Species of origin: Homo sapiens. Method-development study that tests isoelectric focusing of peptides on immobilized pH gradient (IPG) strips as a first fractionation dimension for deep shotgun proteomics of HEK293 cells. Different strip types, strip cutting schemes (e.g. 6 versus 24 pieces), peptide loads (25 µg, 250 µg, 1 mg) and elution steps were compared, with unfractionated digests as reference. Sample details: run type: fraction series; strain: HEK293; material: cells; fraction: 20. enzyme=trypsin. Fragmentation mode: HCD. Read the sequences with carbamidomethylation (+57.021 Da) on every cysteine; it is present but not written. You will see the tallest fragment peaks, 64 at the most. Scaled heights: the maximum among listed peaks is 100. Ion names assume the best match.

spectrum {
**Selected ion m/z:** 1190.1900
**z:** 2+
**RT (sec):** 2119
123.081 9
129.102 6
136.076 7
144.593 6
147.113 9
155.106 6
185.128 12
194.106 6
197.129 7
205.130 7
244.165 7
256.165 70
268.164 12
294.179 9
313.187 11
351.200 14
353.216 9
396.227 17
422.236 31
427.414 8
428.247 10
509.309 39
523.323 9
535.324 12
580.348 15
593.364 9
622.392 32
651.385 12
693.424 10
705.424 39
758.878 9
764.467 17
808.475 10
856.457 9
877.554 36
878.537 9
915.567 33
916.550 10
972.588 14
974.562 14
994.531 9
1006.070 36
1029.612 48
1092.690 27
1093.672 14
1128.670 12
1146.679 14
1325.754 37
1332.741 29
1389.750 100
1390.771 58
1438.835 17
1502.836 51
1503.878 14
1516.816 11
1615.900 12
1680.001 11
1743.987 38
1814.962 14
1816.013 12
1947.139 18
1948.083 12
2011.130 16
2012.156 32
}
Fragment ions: y_1-H2O at 129.10; y_1 at 147.11; b_2 at 185.13; int(PV) at 197.13; b_3 at 256.17; int(PVA) at 268.16; y_2 at 294.18; int(AGAL) at 313.19; y_3 at 351.20; int(AALP) at 353.22; int(PVAGA) at 396.23; y_4 at 422.24; int(PVAGAL) at 509.31; y_5 at 535.32; b_8 at 693.42; y_7 at 705.42; b_9 at 764.47; y_17++ at 808.48; b_10 at 877.55; y_9 at 915.57; y_10 at 972.59; y_22++ at 1006.07; y_11 at 1029.61; y_12 at 1128.67; y_15-CH4SO at 1325.75; y_14 at 1332.74; y_15 at 1389.75; y_16-CH4SO at 1438.84; y_16 at 1502.84; y_17 at 1615.90; y_19 at 1743.99; y_22-CH4SO at 1947.14; y_22 at 2011.13
Proposed sequence: LAALPVAGALIGGM[Oxidation]VGGPIGLLAGFK
P(correct): 90%
PTMs: oxidation on M14; Molecular formula: C111H187N27O28S; Monoisotopic mass: 2378.3760 Da; Precursor mass error: -4.4 ppm; Explained intensity: 66%; From protein: Syntaxin-17 (STX17, P56962); Species: Homo sapiens